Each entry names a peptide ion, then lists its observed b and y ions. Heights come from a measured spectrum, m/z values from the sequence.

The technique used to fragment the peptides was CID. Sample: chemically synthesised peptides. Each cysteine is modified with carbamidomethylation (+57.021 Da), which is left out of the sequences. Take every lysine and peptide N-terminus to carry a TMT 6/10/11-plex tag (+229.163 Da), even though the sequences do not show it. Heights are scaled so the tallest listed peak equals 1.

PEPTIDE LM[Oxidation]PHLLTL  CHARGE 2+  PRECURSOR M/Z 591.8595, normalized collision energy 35
<peaks>
{233.150, 0.03} y2
{343.254, 0.02} b1
{346.234, 0.02} y3
{362.704, 0.29} b4^2
{419.246, 0.49} b5^2
{459.318, 0.01} y4
{475.788, 1.00} b6^2
{490.290, 0.09} b2
{526.312, 0.62} b7^2
{693.429, 0.05} y6
{724.401, 0.11} b4
{837.485, 0.08} b5
{950.569, 0.03} b6
</peaks>

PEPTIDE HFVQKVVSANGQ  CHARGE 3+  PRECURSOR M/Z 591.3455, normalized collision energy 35
<peaks>
{204.098, 0.02} y2
{318.141, 0.02} y3
{367.229, 0.06} b1
{371.216, 0.03} b4^2
{389.178, 0.01} y4
{476.210, 0.11} y5
{514.298, 0.04} b2
{549.845, 0.20} b5^2
{575.278, 0.03} y6
{580.335, 0.17} y9^2
{599.379, 0.24} b6^2
{613.366, 0.04} b3
{648.913, 1.00} b7^2
{674.347, 0.02} y7
{692.429, 0.37} b8^2
{727.948, 0.28} b9^2
{784.969, 0.38} b10^2
{813.480, 0.42} b11^2
</peaks>

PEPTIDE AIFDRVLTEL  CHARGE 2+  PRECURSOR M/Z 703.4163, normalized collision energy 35
<peaks>
{301.207, 0.22} b1
{362.192, 0.03} y3
{414.291, 0.20} b2
{416.748, 0.20} b5^2
{466.282, 0.07} b6^2
{475.276, 0.02} y4
{522.824, 0.11} b7^2
{561.360, 0.11} b3
{573.348, 0.25} b8^2
{574.345, 0.05} y5
{637.869, 0.64} b9^2
{676.387, 1.00} b4
{730.446, 0.80} y6
{832.488, 0.03} b5
{845.473, 0.07} y7
{931.556, 0.02} b6
{992.541, 0.24} y8
{1044.640, 0.08} b7
{1105.625, 0.22} y9
{1145.688, 0.03} b8
{1274.731, 0.01} b9
</peaks>